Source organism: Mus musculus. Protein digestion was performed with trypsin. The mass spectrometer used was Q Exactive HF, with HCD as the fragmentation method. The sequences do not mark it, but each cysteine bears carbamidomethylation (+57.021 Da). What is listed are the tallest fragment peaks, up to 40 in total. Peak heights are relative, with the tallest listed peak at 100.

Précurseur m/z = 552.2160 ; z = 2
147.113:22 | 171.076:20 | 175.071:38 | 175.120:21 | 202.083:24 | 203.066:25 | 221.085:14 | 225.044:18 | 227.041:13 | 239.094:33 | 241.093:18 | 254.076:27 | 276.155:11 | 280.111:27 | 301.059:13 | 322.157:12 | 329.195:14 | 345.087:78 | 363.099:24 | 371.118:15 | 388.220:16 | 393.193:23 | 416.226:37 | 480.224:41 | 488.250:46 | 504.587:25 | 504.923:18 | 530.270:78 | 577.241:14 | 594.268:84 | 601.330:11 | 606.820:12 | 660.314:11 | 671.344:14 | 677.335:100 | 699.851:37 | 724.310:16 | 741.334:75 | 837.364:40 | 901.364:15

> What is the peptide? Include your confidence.
DSCFNSAM(+15.99)R
Est. probability: 99%
Close rivals: none

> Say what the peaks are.
677.335 is y6-CH4SO; 594.268 is y5; 345.087 is b3-H2O; 530.270 is y5-CH4SO; 741.334 is y6; 480.224 is y4; 837.364 is y7-CH4SO; 175.071 is a2; 416.226 is y4-CH4SO; 203.066 is b2; 363.099 is b3; 393.193 is y3; 175.120 is y1; 724.310 is y6-NH3; 901.364 is y7; 329.195 is y3-CH4SO; 577.241 is y5-NH3; 322.157 is y2

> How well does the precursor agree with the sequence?
Theoretical m/z 552.2159; mass error +0.2 ppm.

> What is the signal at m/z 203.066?
The signal at m/z 203.066 corresponds to b2, namely the first 2 residues (DS), charge 1+.